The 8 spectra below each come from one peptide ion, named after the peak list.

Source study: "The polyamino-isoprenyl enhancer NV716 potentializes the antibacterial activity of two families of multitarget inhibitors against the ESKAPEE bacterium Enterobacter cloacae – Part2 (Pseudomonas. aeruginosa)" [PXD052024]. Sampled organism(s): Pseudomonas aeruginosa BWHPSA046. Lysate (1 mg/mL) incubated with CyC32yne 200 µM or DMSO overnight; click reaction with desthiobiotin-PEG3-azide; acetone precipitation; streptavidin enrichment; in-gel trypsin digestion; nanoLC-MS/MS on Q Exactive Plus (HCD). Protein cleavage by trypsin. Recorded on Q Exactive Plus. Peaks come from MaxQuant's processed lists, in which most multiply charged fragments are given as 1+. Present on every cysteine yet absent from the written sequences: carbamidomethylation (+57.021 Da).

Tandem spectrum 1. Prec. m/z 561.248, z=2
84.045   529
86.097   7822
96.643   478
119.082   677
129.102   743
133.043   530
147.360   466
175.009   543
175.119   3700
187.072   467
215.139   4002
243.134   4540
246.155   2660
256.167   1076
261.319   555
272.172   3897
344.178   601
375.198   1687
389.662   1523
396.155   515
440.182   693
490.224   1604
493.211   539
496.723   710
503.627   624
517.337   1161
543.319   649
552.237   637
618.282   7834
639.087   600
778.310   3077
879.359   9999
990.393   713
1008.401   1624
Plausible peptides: {"IETCGADAER": "almost certain"}
Mods: only the fixed ones
Share of listed intensity explained: 76%
Species: Pseudomonas aeruginosa
Precursor neutral mass: 1120.481 Da
Interpreted peaks: 175.119 [y1] | 375.198 [y3] | 490.224 [y4] | 618.282 [y6] | 778.310 [y7] | 389.662 [y7++] | 879.359 [y8] | 440.182 [y8++] | 1008.401 [y9] | 243.134 [b2] | 344.178 [b3] | 990.393 [y9-H2O] | 215.139 [a2] | 552.237 [precursor-H2O++] | 187.072 [internal AD] | 84.045 [immonium E-H2O] | 86.097 [immonium L/I] | 133.043 [immonium C(cam)]

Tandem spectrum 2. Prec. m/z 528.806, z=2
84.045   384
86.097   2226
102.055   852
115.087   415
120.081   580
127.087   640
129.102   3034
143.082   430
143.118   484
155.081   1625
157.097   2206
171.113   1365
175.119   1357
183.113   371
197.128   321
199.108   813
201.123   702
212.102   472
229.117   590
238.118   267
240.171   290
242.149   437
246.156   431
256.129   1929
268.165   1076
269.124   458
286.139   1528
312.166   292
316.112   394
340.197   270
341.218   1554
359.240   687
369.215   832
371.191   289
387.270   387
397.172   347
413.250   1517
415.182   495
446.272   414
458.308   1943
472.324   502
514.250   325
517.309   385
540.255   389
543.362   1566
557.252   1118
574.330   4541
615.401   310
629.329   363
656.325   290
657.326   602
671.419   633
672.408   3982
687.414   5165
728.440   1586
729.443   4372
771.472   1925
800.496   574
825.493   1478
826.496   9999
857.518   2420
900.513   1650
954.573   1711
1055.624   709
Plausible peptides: {"GVEVEALLAR": "almost certain"}
Mods: none
Share of listed intensity explained: 28%
Precursor neutral mass: 1055.597 Da
Interpreted peaks: 175.119 [y1] | 246.156 [y2] | 359.240 [y3] | 472.324 [y4] | 543.362 [y5] | 672.408 [y6] | 771.472 [y7] | 900.513 [y8] | 157.097 [b2] | 286.139 [b3] | 514.250 [b5] | 129.102 [a2] | 84.045 [immonium E-H2O] | 86.097 [immonium L/I] | 102.055 [immonium E]

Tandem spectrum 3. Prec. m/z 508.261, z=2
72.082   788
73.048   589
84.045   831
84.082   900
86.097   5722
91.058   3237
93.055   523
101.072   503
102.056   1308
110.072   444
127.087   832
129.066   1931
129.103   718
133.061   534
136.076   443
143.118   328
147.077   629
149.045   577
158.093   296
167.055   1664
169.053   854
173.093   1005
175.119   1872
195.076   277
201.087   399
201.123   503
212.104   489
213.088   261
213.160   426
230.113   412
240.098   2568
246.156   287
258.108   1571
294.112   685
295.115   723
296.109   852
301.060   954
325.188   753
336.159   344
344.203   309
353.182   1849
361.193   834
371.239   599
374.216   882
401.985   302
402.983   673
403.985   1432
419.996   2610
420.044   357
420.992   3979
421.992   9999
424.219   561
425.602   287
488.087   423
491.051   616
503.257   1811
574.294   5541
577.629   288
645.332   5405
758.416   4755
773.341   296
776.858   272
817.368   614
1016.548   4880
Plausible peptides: {"EQLAAEQAR": "almost certain"}
Mods: none
Share of listed intensity explained: 41%
Species: Pseudomonas aeruginosa
Precursor neutral mass: 1014.507 Da
Interpreted peaks: 175.119 [y1] | 246.156 [y2] | 374.216 [y3] | 503.257 [y4] | 574.294 [y5] | 645.332 [y6] | 758.416 [y7] | 258.108 [b2] | 158.093 [y1-NH3] | 240.098 [b2-H2O] | 353.182 [b3-H2O] | 424.219 [b4-H2O] | 102.056 [a1] | 230.113 [a2] | 84.045 [immonium E-H2O] | 86.097 [immonium L/I] | 101.072 [immonium Q]

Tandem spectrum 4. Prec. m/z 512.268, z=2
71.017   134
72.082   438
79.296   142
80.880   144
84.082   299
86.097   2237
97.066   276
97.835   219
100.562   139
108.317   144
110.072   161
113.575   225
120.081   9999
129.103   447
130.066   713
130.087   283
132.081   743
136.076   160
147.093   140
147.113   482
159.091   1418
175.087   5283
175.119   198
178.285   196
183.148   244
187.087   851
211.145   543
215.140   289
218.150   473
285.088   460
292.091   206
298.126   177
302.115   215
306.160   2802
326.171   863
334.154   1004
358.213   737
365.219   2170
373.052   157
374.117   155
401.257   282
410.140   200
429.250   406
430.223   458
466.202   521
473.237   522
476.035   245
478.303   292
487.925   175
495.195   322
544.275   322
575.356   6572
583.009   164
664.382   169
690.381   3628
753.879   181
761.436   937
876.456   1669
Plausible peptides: {"FWDPLFAK": "almost certain"}
Mods: none
Share of listed intensity explained: 71%
Species: Pseudomonas aeruginosa
Precursor neutral mass: 1022.521 Da
Interpreted peaks: 147.113 [y1] | 218.150 [y2] | 365.219 [y3] | 478.303 [y4] | 575.356 [y5] | 690.381 [y6] | 876.456 [y7] | 334.154 [b2] | 129.103 [y1-H2O] | 130.087 [y1-NH3] | 430.223 [y7-NH3++] | 306.160 [a2] | 183.148 [internal PL-CO] | 211.145 [internal PL] | 302.115 [internal WD] | 326.171 [internal DPL] | 358.213 [internal PLF] | 429.250 [internal PLFA] | 473.237 [internal DPLF] | 84.082 [immonium K-NH3] | 86.097 [immonium L/I] | 120.081 [immonium F] | 159.091 [immonium W]

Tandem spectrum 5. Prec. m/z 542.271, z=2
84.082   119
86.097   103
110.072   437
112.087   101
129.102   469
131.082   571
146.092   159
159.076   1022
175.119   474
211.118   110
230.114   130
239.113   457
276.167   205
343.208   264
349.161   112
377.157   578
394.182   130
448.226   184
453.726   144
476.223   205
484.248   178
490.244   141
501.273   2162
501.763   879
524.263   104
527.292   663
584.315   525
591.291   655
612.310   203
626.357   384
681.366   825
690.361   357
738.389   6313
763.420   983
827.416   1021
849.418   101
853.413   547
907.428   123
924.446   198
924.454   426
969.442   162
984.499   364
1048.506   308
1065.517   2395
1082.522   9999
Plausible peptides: {"QQHVTM(+15.99)PAR": "highly likely"}
Mods: oxidation on M6
Share of listed intensity explained: 19%
Species: Pseudomonas aeruginosa
Precursor neutral mass: 1082.527 Da
Interpreted peaks: 175.119 [y1] | 343.208 [y3] | 490.244 [y4] | 591.291 [y5] | 690.361 [y6] | 827.416 [y7] | 394.182 [b3] | 527.292 [y5-CH4SO] | 626.357 [y6-CH4SO] | 763.420 [y7-CH4SO] | 239.113 [b2-H2O] | 377.157 [b3-NH3] | 476.223 [b4-NH3] | 110.072 [immonium H] | 112.087 [immonium R-NH3]

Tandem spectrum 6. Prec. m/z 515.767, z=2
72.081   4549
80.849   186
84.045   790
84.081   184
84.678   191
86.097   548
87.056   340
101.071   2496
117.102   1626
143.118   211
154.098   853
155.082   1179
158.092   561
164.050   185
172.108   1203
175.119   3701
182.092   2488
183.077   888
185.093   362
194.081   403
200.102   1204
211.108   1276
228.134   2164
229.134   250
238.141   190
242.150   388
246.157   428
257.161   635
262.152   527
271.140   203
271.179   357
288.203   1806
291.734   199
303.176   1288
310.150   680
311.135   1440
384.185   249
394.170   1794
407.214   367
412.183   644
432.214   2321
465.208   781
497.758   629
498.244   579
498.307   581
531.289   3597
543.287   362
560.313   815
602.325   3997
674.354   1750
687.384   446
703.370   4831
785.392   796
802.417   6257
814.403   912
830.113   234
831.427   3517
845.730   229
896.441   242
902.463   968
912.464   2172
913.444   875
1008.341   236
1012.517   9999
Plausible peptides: {"QAQTAVEGAR": "almost certain"}
Mods: none
Share of listed intensity explained: 51%
Species: Pseudomonas aeruginosa
Precursor neutral mass: 1029.519 Da
Interpreted peaks: 175.119 [y1] | 246.157 [y2] | 303.176 [y3] | 432.214 [y4] | 531.289 [y5] | 602.325 [y6] | 703.370 [y7] | 831.427 [y8] | 902.463 [y9] | 200.102 [b2] | 785.392 [b8] | 158.092 [y1-NH3] | 229.134 [y2-NH3] | 814.403 [y8-NH3] | 407.214 [y8-H2O++] | 182.092 [b2-H2O] | 183.077 [b2-NH3] | 310.150 [b3-H2O] | 311.135 [b3-NH3] | 412.183 [b4-NH3] | 101.071 [a1] | 172.108 [a2] | 72.081 [immonium V] | 84.045 [immonium E-H2O]

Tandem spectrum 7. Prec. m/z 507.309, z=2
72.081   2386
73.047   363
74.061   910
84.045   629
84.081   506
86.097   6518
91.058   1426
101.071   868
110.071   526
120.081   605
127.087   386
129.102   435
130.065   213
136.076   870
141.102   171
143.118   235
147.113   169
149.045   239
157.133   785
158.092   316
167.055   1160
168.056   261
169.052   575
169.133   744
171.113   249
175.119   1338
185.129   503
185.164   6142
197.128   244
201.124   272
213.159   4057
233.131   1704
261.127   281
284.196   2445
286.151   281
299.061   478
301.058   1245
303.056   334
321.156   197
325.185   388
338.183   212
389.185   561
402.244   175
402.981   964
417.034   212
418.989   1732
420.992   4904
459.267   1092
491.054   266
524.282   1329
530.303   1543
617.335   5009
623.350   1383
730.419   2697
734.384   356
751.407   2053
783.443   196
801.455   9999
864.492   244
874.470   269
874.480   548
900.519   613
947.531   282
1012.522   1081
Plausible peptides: {"LVALSAGVQR": "almost certain"}
Mods: none
Share of listed intensity explained: 61%
Species: Pseudomonas aeruginosa
Precursor neutral mass: 1012.603 Da
Interpreted peaks: 175.119 [y1] | 402.244 [y3] | 459.267 [y4] | 530.303 [y5] | 617.335 [y6] | 730.419 [y7] | 801.455 [y8] | 900.519 [y9] | 213.159 [b2] | 284.196 [b3] | 158.092 [y1-NH3] | 286.151 [y2-NH3] | 783.443 [y8-H2O] | 185.164 [a2] | 143.118 [internal VA-CO] | 157.133 [internal AL-CO] | 171.113 [internal VA] | 185.129 [internal AL] | 201.124 [internal LS] | 72.081 [immonium V] | 84.045 [immonium Q-NH3] | 86.097 [immonium L/I] | 101.071 [immonium Q]

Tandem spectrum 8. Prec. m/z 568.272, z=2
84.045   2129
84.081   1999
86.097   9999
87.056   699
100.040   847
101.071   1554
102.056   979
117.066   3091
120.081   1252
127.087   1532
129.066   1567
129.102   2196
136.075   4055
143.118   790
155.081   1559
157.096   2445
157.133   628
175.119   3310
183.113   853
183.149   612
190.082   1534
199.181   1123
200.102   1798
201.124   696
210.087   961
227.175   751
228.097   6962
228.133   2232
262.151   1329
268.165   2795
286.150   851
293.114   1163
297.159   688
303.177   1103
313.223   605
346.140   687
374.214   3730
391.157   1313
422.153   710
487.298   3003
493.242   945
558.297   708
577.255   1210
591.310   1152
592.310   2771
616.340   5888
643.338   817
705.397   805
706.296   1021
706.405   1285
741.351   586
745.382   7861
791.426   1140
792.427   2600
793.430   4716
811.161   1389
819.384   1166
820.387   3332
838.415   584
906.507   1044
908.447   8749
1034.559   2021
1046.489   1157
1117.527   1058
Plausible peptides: {"(+42.01)-SNFEQALER": "highly likely"}
Mods: acetylation on the N-terminus
Share of listed intensity explained: 28%
Species: Pseudomonas aeruginosa
Precursor neutral mass: 1134.529 Da
Interpreted peaks: 175.119 [y1] | 616.340 [y5] | 745.382 [y6] | 391.157 [b3] | 286.150 [y2-H2O] | 102.056 [a1] | 84.045 [immonium E-H2O] | 86.097 [immonium L/I] | 87.056 [immonium N] | 101.071 [immonium Q] | 120.081 [immonium F]